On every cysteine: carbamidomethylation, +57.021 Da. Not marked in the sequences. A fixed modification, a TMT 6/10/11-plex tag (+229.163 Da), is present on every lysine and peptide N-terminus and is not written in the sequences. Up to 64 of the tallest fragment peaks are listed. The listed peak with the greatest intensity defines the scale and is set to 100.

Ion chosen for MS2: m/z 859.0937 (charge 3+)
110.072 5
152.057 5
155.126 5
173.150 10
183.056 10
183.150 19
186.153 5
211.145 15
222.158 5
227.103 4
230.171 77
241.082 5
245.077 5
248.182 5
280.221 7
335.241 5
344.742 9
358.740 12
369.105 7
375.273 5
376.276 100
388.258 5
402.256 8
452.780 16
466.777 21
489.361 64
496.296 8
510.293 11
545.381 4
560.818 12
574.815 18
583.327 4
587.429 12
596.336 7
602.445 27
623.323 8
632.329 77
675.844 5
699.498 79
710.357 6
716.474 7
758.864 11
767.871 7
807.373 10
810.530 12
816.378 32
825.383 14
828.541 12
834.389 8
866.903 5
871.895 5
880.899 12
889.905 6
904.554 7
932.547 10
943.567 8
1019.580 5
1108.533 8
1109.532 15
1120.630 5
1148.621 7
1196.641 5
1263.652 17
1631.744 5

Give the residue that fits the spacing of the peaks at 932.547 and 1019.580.
Observed difference: 87.033. Matching residue: serine (S). Residue mass: 87.032.

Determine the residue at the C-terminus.
K (lysine).

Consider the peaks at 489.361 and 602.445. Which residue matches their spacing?
Gap: 113.084 | Match: leucine or isoleucine (L/I) | Residue mass: 113.084

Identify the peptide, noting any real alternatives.
KESESEDSS[Phospho]DDEPLIK
Estimated probability: 90%
Not ruled out: KESESEDS[Phospho]SDDEPLIK 10%
The fragments leave the site open.

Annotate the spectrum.
376.28 → y1
699.50 → y4
230.17 → tag ion
632.33 → b7^2
489.36 → y2
602.45 → y3
466.78 → b4^2
183.15 → PL-28 internal
574.82 → b6^2
1263.65 → b7
211.15 → PL internal
825.38 → b11-98^2
358.74 → b2^2
828.54 → y5
810.53 → y5-18
587.43 → b1
510.29 → b5^2
932.55 → b4
623.32 → b7-18^2
402.26 → b3^2
943.57 → y6
767.87 → b10-98^2
716.47 → b2
1148.62 → b6
904.55 → a4
710.36 → b9-98^2
889.91 → b12-98^2
675.84 → b8^2
245.08 → ED internal
1120.63 → a6
1019.58 → b5
227.10 → EP internal

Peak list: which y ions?
y1, y2, y3, y4, y5 and y6.